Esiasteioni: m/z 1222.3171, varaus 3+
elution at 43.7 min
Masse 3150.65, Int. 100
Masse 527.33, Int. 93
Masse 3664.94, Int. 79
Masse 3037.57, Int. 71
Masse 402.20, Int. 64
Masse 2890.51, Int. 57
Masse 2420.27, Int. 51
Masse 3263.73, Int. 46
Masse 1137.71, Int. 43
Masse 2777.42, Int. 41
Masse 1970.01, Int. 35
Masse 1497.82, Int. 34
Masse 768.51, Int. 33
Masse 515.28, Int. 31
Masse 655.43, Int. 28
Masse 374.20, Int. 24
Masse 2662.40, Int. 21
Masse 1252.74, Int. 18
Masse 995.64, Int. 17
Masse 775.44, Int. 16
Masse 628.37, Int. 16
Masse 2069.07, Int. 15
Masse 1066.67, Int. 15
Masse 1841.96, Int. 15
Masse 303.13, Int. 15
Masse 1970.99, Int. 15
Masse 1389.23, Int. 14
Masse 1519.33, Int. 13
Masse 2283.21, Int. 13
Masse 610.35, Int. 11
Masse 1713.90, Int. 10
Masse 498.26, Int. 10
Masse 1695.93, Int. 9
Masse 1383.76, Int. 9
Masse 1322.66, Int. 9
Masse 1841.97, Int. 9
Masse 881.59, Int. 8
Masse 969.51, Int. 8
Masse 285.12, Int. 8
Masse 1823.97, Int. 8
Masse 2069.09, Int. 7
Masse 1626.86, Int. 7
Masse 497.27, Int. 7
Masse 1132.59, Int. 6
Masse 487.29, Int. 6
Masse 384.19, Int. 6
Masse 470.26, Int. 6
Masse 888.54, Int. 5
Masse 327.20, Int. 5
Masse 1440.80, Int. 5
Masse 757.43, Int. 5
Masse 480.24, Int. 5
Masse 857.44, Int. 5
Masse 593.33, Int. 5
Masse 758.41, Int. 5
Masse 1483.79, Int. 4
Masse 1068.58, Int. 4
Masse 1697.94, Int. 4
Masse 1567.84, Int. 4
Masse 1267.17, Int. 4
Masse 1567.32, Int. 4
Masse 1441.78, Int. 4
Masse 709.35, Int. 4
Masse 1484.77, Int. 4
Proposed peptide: STNVILFIDEIHTIVGAGASEGGMDAANILKPALAR - 99%
Modifications: none | Molecular formula: C161H266N44O51S | Precursor mass error: +0.0 ppm | Intensity explained: 90% | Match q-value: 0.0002 | Protein: Chaperone protein ClpB (clpB, A0A377IS57) | Position in protein: 267-302 | Species: Helicobacter pylori | Measured neutral mass: 3663.929 Da | Order not shown by the fragments: S1-N3, G16-A17, G18-A19, G23-M24, P32-R36
Annotation: 3150.65 = y_31 | 527.33 = y_5 | 3664.94 = precursor | 3037.57 = y_30 | 402.20 = b_4 | 2890.51 = y_29 | 2420.27 = y_25 | 3263.73 = y_32 | 1137.71 = y_11 | 2777.42 = y_28 | 1970.01 = y_21 | 1497.82 = y_15 | 768.51 = y_7 | 515.28 = b_5 | 655.43 = y_6 | 374.20 = a_4 | 2662.40 = y_27 | 1252.74 = y_12 | 995.64 = y_9 | 775.44 = b_7 | 628.37 = b_6 | 2069.07 = y_22 | 1066.67 = y_10 | 1841.96 = y_19 | 303.13 = b_3 | 1389.23 = y_28(2+) | 2283.21 = y_24 | 610.35 = b_6-18 | 1713.90 = y_17 | 498.26 = b_5-17 | 1695.93 = b_15 | 881.59 = y_8 | 285.12 = b_3-18 | 1823.97 = b_17 | 1626.86 = y_16 | 497.27 = b_5-18 | 1132.59 = b_10 | 487.29 = a_5 | 384.19 = b_4-18 | 327.20 = int. NVI | 1440.80 = y_14 | 757.43 = b_7-18 | 758.41 = b_7-17 | 1483.79 = b_13 | 1267.17 = y_26(2+) | 1567.32 = y_31-17(2+)

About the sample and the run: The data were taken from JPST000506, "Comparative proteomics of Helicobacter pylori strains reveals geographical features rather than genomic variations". Conditions of this sample: organism: Helicobacter pylori. The peptides result from digestion with trypsin.